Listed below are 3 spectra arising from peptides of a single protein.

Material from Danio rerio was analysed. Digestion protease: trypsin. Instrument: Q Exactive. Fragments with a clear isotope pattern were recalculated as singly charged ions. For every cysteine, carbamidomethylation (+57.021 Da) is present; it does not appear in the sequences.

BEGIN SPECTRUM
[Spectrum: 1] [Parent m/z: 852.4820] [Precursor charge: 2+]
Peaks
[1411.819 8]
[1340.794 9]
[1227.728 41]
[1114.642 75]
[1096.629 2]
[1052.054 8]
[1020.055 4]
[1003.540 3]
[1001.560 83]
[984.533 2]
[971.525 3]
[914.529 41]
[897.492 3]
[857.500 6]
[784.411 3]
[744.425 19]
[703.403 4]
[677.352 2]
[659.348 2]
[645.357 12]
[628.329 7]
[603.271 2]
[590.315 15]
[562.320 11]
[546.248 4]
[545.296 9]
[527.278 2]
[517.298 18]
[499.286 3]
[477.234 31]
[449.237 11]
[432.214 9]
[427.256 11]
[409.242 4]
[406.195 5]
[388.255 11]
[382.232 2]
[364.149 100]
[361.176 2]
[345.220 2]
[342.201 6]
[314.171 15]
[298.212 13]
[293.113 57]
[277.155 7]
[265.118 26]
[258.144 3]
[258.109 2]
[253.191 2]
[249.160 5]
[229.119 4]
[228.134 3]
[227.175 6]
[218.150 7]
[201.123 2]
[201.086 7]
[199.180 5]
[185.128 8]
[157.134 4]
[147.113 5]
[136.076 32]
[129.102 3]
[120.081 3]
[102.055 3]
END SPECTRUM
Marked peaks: y1 = 147.113, y2 = 218.150, y4 = 388.255, y5 = 517.298, y6 = 645.357, y7 = 744.425, y8 = 857.500, y9 = 914.529, y10 = 1001.560, y11 = 1114.642, y12 = 1227.728, b2 = 293.113, b3 = 364.149, b4 = 477.234, b5 = 590.315, b6 = 703.403, y1-H2O = 129.102, y2-NH3 = 201.123, y5-H2O = 499.286, y6-NH3 = 628.329, y9-NH3 = 897.492, y10-NH3 = 984.533, y11-H2O = 1096.629, a2 = 265.118, a4 = 449.237, a5 = 562.320, int. AL-CO = 157.134, int. AL = 185.128, int. LL-CO = 199.180, int. EA = 201.086, int. LL = 227.175, int. VQ = 228.134, int. QE = 258.109, int. LSG = 258.144, int. ALL = 298.212, int. EAL = 314.171, int. EALL = 427.256, imm(E) = 102.055, imm(Y) = 136.076
Peptide call: YEALLLSGIVQEGLAK 99%

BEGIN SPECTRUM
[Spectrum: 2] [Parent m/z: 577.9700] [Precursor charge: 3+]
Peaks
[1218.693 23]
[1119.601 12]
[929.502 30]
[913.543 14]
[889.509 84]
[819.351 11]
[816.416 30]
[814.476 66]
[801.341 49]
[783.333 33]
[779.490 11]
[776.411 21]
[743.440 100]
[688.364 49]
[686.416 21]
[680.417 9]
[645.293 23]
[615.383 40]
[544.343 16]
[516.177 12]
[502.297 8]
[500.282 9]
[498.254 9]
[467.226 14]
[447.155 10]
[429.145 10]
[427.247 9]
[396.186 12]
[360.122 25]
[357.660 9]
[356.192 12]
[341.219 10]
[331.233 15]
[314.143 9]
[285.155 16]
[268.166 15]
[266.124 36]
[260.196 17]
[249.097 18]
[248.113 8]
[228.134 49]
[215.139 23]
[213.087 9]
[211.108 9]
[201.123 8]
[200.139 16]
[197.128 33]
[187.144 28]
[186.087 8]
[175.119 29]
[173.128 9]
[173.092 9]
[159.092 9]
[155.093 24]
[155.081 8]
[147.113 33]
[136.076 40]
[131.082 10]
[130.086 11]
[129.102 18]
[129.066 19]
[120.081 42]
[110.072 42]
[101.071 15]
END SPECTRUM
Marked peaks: y1 = 147.113, y2 = 260.196, y3 = 331.233, y5 = 544.343, y6 = 615.383, y7 = 686.416, y8 = 743.440, y9 = 814.476, y10 = 913.543, b2 = 215.139, b5 = 498.254, b6 = 645.293, b8 = 819.351, y1-H2O = 129.102, y1-NH3 = 130.086, b2-H2O = 197.128, b3-H2O = 268.166, b8-H2O = 801.341, a2 = 187.144, int. VAG = 228.134, int. ANV = 285.155, int. GAAN = 314.143, int. AANV = 356.192, int. PDM(+15.99) = 360.122, int. PDM(+15.99)S = 447.155
Peptide call: ITAPDM(+15.99)SSVAGAANVAIK 99%

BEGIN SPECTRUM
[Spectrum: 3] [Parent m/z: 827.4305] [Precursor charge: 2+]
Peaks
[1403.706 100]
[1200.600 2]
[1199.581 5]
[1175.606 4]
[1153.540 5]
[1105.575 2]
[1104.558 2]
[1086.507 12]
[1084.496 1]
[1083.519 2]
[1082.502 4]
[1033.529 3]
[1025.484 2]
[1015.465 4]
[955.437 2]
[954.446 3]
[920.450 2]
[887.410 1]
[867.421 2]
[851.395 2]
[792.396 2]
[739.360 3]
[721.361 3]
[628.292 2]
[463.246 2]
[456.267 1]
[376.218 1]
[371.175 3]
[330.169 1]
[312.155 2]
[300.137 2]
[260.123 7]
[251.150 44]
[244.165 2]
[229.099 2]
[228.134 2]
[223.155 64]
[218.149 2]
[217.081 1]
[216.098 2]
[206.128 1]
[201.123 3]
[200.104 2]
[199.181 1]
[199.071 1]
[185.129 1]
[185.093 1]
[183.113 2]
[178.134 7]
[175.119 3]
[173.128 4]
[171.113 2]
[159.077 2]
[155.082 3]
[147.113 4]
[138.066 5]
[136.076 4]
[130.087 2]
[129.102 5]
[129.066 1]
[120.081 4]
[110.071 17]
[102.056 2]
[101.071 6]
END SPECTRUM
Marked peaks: y1 = 175.119, y6 = 721.361, y7 = 792.396, y8 = 920.450, y9 = 1033.529, y10 = 1104.558, y11 = 1175.606, y13 = 1403.706, b2 = 251.150, a2 = 223.155, int. AG = 129.066, int. AL = 185.129, int. QA = 200.104, int. PM = 229.099, int. PMA = 300.137, int. PMAA = 371.175, imm(Q) = 101.071, imm(E) = 102.056, imm(H) = 110.071, imm(F) = 120.081
Peptide call: HIPMAALQAGFNVER 99%

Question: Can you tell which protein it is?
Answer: Vitellogenin 2 (vtg2, Q1MTC4).